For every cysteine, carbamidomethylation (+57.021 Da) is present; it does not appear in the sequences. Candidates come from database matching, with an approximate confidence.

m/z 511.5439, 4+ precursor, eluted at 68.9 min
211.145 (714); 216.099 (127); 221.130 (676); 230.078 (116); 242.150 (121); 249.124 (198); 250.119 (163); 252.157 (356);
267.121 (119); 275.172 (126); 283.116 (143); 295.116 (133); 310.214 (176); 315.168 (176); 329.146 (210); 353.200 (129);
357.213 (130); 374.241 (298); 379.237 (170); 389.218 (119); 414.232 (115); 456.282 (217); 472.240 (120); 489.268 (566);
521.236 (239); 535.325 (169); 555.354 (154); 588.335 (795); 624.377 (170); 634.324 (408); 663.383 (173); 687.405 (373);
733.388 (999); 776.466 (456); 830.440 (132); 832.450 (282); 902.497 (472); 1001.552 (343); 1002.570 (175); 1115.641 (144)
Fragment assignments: 374.241 (y3 +NLK), 489.268 (y4 +D), 588.335 (y5 +V), 687.405 (y6 +V), 902.497 (y8 +SQ), 1001.552 (y9 +V), 521.236 (b4), 634.324 (b5 +L), 733.388 (b6 +V), 832.450 (b7 +V), 357.213 (y3-17), 472.240 (y4-17), 250.119 (a2), 211.145 (int PL), 216.099 (int SQ), 230.078 (int DN), 310.214 (int VPL), 315.168 (int VSQ), 329.146 (int VDN), 414.232 (int VSQV), 456.282 (int KDLV), 624.377 (int PLVSQV)
Candidate peptides:
* NYKDLVVPLVSQVVDNLK: 99%
Modified residues: none
Intensity explained: 66%
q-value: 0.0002
Source protein: Apolipophorin isoform X1 (LOC113521068, A0A6J1X726)
Location: 3029-3046
Species: Galleria mellonella
Observed mass: 2042.146 Da
Order not shown by the fragments: N1-D4, P8-L9, S11-Q12, N16-K18

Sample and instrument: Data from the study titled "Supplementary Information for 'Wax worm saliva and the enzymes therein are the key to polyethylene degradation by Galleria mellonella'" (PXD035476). Taxon: Galleria mellonella. Recorded for this sample: material: saliva; time: larva; medium: beeswax. Enzyme: trypsin. Recorded on Q Exactive HF.